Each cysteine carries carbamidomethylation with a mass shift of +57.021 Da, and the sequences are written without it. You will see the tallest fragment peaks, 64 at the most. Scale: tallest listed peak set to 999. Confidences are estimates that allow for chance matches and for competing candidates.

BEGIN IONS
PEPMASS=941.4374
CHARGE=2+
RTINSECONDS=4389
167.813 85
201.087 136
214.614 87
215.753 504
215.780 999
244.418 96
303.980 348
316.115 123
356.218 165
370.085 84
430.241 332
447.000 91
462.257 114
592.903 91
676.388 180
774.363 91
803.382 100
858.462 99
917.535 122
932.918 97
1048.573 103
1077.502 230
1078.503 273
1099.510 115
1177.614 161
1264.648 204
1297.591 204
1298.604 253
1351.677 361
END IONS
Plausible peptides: {"AEDSQSSEMQLTIDSLK": 0.99}
Mods: none
Elemental formula: C76H128N20O33S
Explained intensity: 26%
Organism: Bos taurus
Neutral mass: 1880.860 Da
Order not fixed by the main ion series: A1-E2, S4-Q5, Q10-L11, T12-I13, D14-K17
Labelled peaks: 201.087 b2; 316.115 b3; 462.257 y4; 676.388 y6; 917.535 y8; 1048.573 y9; 1177.614 y10; 1264.648 y11; 1351.677 y12

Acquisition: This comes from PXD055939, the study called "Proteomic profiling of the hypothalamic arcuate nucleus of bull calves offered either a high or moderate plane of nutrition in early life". Origin (species): Bos taurus. Experimental condition: material: hypothalamic arcuate nucleus. Enzyme used for proteolysis: trypsin. MS/MS on Q Exactive HF, fragmentation by HCD.